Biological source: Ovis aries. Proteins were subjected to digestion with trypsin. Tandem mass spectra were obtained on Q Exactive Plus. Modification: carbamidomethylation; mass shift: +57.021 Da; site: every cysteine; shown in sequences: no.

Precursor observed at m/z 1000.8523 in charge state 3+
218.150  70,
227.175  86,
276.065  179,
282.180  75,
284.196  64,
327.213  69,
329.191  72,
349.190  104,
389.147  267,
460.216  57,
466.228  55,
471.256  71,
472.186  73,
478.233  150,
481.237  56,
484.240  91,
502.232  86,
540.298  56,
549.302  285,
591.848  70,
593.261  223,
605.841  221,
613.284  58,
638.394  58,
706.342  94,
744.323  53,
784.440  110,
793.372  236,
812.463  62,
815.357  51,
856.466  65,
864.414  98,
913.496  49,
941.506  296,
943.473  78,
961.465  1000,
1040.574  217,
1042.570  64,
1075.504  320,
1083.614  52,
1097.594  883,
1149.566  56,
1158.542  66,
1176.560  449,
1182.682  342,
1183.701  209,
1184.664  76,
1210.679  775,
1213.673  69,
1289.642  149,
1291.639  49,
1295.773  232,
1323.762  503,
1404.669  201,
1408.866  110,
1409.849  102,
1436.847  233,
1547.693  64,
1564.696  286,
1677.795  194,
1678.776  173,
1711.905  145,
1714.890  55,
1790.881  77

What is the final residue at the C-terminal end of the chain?
Lysine, written K.

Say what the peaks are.
218.150: y2
349.190: y3
478.233: y4
593.261: y5
706.342: y6
793.372: y7
864.414: y8
961.465: y9
481.237: y9++
1075.504: y10
1176.560: y11
1289.642: y12
1404.669: y13
1564.696: y14
1677.795: y15
1790.881: y16
327.213: b3
638.394: b6
812.463: b8
941.506: b9
471.256: b9++
1040.574: b10
1097.594: b11
549.302: b11++
1210.679: b12
605.841: b12++
1323.762: b13
1436.847: b14
1711.905: b16
1158.542: y11-H2O
540.298: b11-H2O++
1182.682: a12
1295.773: a13
227.175: internal II
276.065: internal CD
284.196: internal GII
389.147: internal ICD
484.240: internal PASLD
502.232: internal IICD
613.284: internal PASLDE

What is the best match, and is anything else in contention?
#1 LGRPTLSSEVGIIICDITNPASLDEMAK [99%]

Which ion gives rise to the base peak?
The peak at m/z 961.465 is the ion y9, which here means the last 9 residues (PASLDEMAK), charge 1+.

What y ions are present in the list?
y2, y3, y4, y5, y6, y7, y8, y9, y10, y11, y12, y13, y14, y15 and y16.

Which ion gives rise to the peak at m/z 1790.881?
For m/z 1790.881, the assignment is y16: the last 16 residues (IICDITNPASLDEMAK), charge 1+.

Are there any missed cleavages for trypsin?
None present.